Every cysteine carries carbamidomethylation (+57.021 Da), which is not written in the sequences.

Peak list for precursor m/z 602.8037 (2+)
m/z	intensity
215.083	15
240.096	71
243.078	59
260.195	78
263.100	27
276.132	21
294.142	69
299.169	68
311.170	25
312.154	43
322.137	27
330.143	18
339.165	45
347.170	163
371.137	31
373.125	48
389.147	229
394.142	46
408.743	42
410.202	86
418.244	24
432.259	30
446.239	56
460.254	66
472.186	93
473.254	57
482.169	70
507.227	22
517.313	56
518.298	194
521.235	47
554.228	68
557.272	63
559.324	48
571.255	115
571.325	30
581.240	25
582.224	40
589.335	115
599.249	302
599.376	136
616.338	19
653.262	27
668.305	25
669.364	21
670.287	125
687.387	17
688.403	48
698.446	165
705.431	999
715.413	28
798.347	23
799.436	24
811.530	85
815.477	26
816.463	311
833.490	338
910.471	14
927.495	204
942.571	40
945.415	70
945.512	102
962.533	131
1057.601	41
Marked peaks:
- a2, 215.083
- b2, 243.078
- y2, 260.195
- int QF, 276.132
- int QVA, 299.169
- int AQF, 347.170
- int MEQ-18, 371.137
- int MEQ, 389.147
- int VAQF, 446.239
- int AQFL, 460.254
- y8-17(2+), 473.254
- b4-18, 482.169
- y4-18, 517.313
- y4-17, 518.298
- a5, 571.255
- b5-18, 581.240
- b5-17, 582.224
- y5-17, 589.335
- b5, 599.249
- b6-17, 653.262
- b6, 670.287
- y6-17, 688.403
- y6, 705.431
- b7, 798.347
- y7-17, 816.463
- y7, 833.490
- b8, 945.415
- y8-17, 945.512
- y8, 962.533
Candidate sequences: {"[Gln->pyro-Glu]-QMEQVAQFLK": 0.99}
Chemical formula: C54H85N13O16S
Calculated mass: 1203.5958 Da
Precursor error: -2.4 ppm
Bond coverage: 7 of 9
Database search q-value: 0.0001
Protein: Transgelin (TAGLN, Q01995)
Position in protein: 90-99
Protein's organism: Homo sapiens
Precursor neutral mass: 1203.593 Da
Order not fixed by the main ion series: Q1-M2, L9-K10

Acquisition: The sample material stems from Homo sapiens. Enzyme: trypsin. Measured on timsTOF Pro. Multiply charged fragments may be listed at their singly charged m/z, since the data were charge-deconvoluted.